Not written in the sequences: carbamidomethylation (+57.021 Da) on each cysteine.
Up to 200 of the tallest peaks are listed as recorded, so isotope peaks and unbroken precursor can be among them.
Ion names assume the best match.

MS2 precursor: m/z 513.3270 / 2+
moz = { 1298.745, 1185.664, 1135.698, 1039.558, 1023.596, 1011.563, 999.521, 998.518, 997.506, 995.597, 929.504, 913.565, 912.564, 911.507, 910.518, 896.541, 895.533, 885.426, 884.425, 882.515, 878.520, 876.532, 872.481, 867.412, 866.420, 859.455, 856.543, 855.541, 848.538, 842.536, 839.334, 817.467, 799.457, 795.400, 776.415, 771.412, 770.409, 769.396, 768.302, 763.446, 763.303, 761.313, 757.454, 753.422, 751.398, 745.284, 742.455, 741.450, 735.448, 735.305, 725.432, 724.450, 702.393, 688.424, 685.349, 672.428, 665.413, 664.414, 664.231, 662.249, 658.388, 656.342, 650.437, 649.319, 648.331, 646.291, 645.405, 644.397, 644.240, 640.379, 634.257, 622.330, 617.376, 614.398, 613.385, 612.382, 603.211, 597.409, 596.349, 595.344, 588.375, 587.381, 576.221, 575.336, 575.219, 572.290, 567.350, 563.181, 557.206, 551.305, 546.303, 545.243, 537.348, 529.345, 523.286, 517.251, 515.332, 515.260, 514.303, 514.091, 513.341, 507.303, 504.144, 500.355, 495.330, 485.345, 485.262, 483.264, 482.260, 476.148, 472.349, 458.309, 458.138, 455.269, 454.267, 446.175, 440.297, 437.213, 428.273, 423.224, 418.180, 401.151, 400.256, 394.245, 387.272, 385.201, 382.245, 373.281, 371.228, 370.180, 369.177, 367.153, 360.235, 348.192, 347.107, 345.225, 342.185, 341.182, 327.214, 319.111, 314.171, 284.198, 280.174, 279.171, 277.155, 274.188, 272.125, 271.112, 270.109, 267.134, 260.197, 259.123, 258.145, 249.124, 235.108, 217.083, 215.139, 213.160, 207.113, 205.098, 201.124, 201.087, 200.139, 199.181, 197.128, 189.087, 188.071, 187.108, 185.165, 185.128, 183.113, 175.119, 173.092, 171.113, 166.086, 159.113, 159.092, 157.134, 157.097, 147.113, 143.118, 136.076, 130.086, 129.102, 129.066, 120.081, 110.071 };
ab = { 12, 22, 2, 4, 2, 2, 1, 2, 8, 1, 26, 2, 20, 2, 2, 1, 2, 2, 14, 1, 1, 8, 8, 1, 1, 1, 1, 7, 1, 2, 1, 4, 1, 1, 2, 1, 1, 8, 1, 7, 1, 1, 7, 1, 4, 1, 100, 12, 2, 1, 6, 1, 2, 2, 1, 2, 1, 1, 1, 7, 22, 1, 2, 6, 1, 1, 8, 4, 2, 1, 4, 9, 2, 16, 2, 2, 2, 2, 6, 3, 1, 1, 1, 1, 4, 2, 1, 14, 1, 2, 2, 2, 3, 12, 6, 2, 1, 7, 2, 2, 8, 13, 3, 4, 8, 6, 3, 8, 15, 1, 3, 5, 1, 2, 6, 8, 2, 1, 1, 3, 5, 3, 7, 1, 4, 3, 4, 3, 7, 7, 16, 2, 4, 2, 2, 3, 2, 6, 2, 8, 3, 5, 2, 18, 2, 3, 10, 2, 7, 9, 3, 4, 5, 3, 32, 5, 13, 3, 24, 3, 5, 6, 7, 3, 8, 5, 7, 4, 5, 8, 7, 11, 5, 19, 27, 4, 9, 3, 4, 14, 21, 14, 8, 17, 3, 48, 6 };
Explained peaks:
143.118: a2
171.113: b2
175.119: y1
274.188: y2
284.198: b3
387.272: y3
394.245: b4-H2O
428.273: y7++
500.355: y4
614.398: y5
725.432: y6-NH3
742.455: y6
855.541: y7
856.543: y7 isotope
895.533: y8-NH3
896.541: y8-NH3 isotope
912.564: y8
913.565: y8 isotope
Best candidate: LGIQNLIVR (confident, 99%)
Molecular formula: C46H84N14O12
Calculated mass: 1024.6393 Da
Error: +0.1 ppm
Share of listed intensity explained: 20%
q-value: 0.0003
Observed mass: 1024.639 Da
Stretches of unproven order: none

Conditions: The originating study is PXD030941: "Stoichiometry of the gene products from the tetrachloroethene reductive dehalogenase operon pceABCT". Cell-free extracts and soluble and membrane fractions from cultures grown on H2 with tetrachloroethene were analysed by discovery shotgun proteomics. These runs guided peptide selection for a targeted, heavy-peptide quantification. Cleavage enzyme: trypsin. The instrument in this experiment was Orbitrap Exploris 480.